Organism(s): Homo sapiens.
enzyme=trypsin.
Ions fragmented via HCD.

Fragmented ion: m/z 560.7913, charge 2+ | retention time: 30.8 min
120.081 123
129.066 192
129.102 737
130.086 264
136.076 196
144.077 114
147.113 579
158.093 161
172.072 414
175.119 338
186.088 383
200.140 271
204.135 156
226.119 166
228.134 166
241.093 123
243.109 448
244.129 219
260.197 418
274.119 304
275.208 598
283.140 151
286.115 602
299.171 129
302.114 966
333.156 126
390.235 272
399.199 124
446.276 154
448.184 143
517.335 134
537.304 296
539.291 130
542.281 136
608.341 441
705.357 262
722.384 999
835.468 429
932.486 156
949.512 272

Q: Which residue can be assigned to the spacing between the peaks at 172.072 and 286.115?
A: That is a gap of 114.043, so it matches asparagine (N) (residue mass 114.043).

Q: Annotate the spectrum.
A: 120.081 -> F immonium | 129.102 -> y1-H2O | 130.086 -> y1-NH3 | 144.077 -> a2 | 147.113 -> y1 | 158.093 -> int. AN-CO | 172.072 -> b2 | 186.088 -> int. AN | 200.140 -> int. NI-CO | 228.134 -> int. NI | 244.129 -> int. DK | 275.208 -> y2 | 286.115 -> b3 | 299.171 -> int. ANI | 333.156 -> int. NAF | 390.235 -> y3 | 399.199 -> b4 | 448.184 -> int. NAFD | 537.304 -> y4 | 608.341 -> y5 | 705.357 -> y6-NH3 | 722.384 -> y6 | 835.468 -> y7 | 932.486 -> y8-NH3 | 949.512 -> y8

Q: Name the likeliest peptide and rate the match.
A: (+43.01)-GANINAFDKK, probability 0.99

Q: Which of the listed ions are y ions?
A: y1, y2, y3, y4, y5, y6, y7 and y8.